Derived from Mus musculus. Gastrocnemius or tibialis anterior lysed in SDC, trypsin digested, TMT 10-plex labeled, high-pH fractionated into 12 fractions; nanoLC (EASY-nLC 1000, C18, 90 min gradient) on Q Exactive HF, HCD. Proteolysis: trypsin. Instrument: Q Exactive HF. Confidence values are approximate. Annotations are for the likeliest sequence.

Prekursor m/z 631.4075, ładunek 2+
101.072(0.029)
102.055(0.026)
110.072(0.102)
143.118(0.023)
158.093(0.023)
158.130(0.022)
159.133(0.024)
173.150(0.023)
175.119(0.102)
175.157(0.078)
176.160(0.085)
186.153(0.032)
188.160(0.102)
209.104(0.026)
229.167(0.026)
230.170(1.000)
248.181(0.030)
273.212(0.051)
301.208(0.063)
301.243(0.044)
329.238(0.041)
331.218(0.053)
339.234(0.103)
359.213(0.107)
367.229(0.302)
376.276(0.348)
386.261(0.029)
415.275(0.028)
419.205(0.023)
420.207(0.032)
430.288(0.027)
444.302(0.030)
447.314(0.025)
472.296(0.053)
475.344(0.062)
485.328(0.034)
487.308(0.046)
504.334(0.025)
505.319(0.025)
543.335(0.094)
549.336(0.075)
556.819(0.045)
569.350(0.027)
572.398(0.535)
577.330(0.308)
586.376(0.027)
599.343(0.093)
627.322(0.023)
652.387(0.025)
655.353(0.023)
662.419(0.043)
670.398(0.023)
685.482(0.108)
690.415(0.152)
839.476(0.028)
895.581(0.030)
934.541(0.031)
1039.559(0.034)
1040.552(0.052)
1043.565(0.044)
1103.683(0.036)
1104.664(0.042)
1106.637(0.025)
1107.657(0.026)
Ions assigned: 230.170 [intact tag], 572.398 [y3], 376.276 [y1], 577.330 [b3], 690.415 [b4], 685.482 [y4], 475.344 [y2]
Shortlist:
* (+229.16)-LM(+15.99)SLPVK(+229.16) | 0.85
* anything else | 0.15
PTMs: a TMT 6/10/11-plex tag on the N-terminus, oxidation on M2 and a TMT 6/10/11-plex tag on K7
Formula: C52[13C]8H106N10[15N]2O14S
Calculated mass: 1260.7881 Da
Precursor mass error: +9.8 ppm
Share of listed intensity explained: 48%
Bond coverage: 4 of 6
Protein's organism: Mus musculus
Observed mass: 1260.800 Da